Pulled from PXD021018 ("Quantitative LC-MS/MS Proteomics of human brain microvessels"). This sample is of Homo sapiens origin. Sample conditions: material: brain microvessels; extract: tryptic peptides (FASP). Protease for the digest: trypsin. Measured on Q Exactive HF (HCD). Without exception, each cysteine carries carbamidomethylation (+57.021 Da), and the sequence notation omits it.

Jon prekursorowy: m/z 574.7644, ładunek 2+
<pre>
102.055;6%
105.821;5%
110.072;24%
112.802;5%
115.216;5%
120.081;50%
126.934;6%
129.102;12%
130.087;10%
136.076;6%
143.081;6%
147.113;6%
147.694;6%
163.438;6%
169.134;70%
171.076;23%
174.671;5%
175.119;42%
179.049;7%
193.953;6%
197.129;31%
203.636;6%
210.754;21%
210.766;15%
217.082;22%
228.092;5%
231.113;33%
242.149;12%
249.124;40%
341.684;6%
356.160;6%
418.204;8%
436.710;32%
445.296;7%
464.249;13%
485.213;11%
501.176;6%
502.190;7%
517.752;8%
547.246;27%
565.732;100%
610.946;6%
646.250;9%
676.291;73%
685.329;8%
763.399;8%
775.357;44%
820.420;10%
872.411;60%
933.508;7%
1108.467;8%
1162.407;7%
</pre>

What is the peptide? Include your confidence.
* EFPVEEQDR (0.99)

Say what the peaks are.
y1 175.119 | y3 418.204 | y4 547.246 | y5 676.291 | y6 775.357 | y7 872.411 | y7 2+ 436.710 | b3-H2O 356.160 | a1 102.055 | a2 249.124 | internal-PV-CO 169.134 | internal-PV 197.129 | imm(F) 120.081

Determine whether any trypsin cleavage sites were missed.
No missed sites.

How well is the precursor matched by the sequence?
Since the calculated m/z is 574.7646, the error works out to -0.3 ppm.

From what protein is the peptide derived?
Platelet endothelial cell adhesion molecule (PECAM1, P16284), residues 192 to 200.

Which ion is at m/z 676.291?
At m/z 676.291: y5, corresponding to the last 5 residues (EEQDR), charge 1+.